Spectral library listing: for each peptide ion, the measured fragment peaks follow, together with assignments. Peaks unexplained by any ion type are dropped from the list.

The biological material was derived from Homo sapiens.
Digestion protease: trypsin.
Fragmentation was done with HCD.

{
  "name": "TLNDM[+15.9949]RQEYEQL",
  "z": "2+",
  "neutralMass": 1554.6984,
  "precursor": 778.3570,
  "peakList": [[136.0759, 37, "Imm-Y"], [187.1443, 100, "a(2)"], [215.1393, 48, "b(2)"], [242.1502, 48, "y(2)-18"], [243.1343, 50, "y(2)-17"], [260.1607, 34, "y(2)"], [372.1773, 15, "y(3)-17"], [421.1730, 13, "internal QEY"], [502.7280, 17, "b(8)^2"], [648.7812, 23, "b(10)^2"], [747.3419, 12, "b(6)"], [875.4084, 12, "b(7)"], [940.4482, 18, "b(8)-64"], [1004.4471, 66, "b(8)"], [1103.5125, 19, "b(9)-64"], [1167.5111, 52, "b(9)"], [1227.5298, 13, "y(9)"], [1232.5546, 37, "b(10)-64"], [1277.5773, 18, "y(10)-64"], [1296.5533, 88, "b(10)"], [1324.5529, 11, "y(10)-17"], [1341.5747, 38, "y(10)"]]
}
Chance of being right: 0.99

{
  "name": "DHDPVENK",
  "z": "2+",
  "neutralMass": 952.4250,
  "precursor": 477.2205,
  "peakList": [[102.0552, 10, "Imm-E"], [110.0716, 26, "Imm-H"], [129.1026, 38, "y(1)-18"], [147.1132, 17, "y(1)"], [225.0988, 16, "a(2)"], [253.0937, 100, "b(2)"], [261.1563, 29, "y(2)"], [350.1103, 21, "b(3)-18"], [368.1210, 61, "b(3)"], [390.1991, 10, "y(3)"], [419.7075, 14, "y(7)^2"], [564.2426, 12, "b(5)"], [586.3207, 60, "y(5)"], [693.2858, 13, "b(6)"], [701.3481, 30, "y(6)"]]
}
Chance of being right: 0.99

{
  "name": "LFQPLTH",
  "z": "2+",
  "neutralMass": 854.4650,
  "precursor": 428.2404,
  "peakList": [[101.0712, 36, "Imm-Q"], [110.0716, 19, "Imm-H"], [120.0811, 76, "Imm-F"], [156.0771, 74, "y(1)"], [183.1496, 4, "internal PL-28"], [187.1446, 3, "internal LT-28"], [211.1445, 9, "internal PL"], [215.1394, 3, "internal LT"], [233.1653, 100, "a(2)"], [239.1143, 18, "y(2)-18"], [257.1249, 66, "y(2)"], [261.1602, 24, "b(2)"], [276.1348, 17, "internal FQ"], [289.1589, 25, "y(5)-18^2"], [294.1821, 5, "internal PLT-18"], [312.1924, 13, "internal PLT"], [339.2032, 4, "internal QPL"], [370.2092, 15, "y(3)"], [440.2516, 11, "internal QPLT"], [449.2517, 11, "y(4)-18"], [467.2623, 88, "y(4)"], [577.3102, 34, "y(5)-18"], [578.2943, 61, "y(5)-17"], [595.3208, 4, "y(5)"], [742.3892, 8, "y(6)"]]
}
Chance of being right: 0.99

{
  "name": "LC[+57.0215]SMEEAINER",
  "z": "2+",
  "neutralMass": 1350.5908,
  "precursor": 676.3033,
  "peakList": [[133.0436, 3, "Imm-C(cam)"], [175.1196, 5, "y(1)"], [191.0856, 2, "internal SM-28"], [219.0806, 2, "internal SM"], [220.0759, 2, "internal C[+57.0215]S-28"], [230.0603, 1, "internal C[+57.0215]S-18"], [246.1281, 14, "a(2)"], [248.0710, 5, "internal C[+57.0215]S"], [261.0914, 1, "internal ME"], [274.1231, 34, "b(2)"], [304.1629, 3, "y(2)"], [330.1134, 2, "internal SME-18"], [343.1450, 7, "b(3)-18"], [348.1240, 2, "internal SME"], [361.1014, 3, "internal C[+57.0215]SM-18"], [361.1555, 13, "b(3)"], [379.1122, 3, "internal C[+57.0215]SM"], [401.1799, 2, "y(3)-17"], [418.2065, 16, "y(3)"], [474.1862, 2, "b(4)-18"], [508.1555, 3, "internal C[+57.0215]SME"], [530.7426, 4, "y(9)-18^2"], [531.2910, 12, "y(4)"], [602.3284, 23, "y(5)"], [610.7581, 3, "y(10)-18^2"], [619.7633, 7, "y(10)^2"], [621.2397, 1, "b(5)"], [713.3608, 2, "y(6)-18"], [731.3713, 30, "y(6)"], [821.3203, 2, "b(7)"], [842.4035, 3, "y(7)-18"], [860.4143, 38, "y(7)"], [991.4551, 27, "y(8)"], [1060.4768, 5, "y(9)-18"], [1078.4873, 100, "y(9)"], [1238.5189, 7, "y(10)"]]
}
Chance of being right: 0.99